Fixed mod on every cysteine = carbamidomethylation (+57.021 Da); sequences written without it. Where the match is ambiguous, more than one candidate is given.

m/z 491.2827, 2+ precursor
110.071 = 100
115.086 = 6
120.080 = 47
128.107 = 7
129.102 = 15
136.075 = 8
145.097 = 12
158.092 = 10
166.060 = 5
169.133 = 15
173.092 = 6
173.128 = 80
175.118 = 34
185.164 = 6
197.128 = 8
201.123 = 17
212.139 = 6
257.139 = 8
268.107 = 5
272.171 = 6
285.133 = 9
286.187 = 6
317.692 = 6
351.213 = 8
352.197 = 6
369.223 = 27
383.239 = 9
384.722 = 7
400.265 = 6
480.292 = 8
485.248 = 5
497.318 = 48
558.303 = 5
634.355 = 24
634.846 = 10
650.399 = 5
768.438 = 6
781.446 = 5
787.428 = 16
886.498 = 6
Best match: SLFHPPRK
Reliability: 98%
Formula: C46H72N14O10 | Monoisotopic mass: 980.5556 Da | Error: -4.8 ppm | Backbone bonds with an ion: 4 of 7 | From protein: AT-rich interactive domain-containing protein 2 (ARID2, Q68CP9) | Residues: 268-275 | Species: Homo sapiens | Neutral mass: 980.551 Da | Cleavage: one end was not made by the enzyme
Fragment ions: immonium H 110.071; immonium F 120.080; y1-H2O 129.102; a2 173.128; b2 201.123; int. FH-CO 257.139; int. FH 285.133; y2-NH3 286.187; y5++ 317.692; int. PPR 351.213; y3-NH3 383.239; y3 400.265; y4-NH3 480.292; b4 485.248; y4 497.318; y6 781.446

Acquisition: Sample source (organism): Homo sapiens. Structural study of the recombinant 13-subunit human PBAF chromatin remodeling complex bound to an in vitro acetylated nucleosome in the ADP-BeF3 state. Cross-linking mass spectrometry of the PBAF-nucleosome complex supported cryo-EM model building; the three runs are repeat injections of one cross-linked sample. Recorded for this sample: strain: Expi293F; material: purified recombinant PBAF complex bound to acetylated nucleosome; treatment: DSS cross-linking with ADP-BeF3. Protease used: trypsin. MS2 spectra: HCD, acquired on Q Exactive.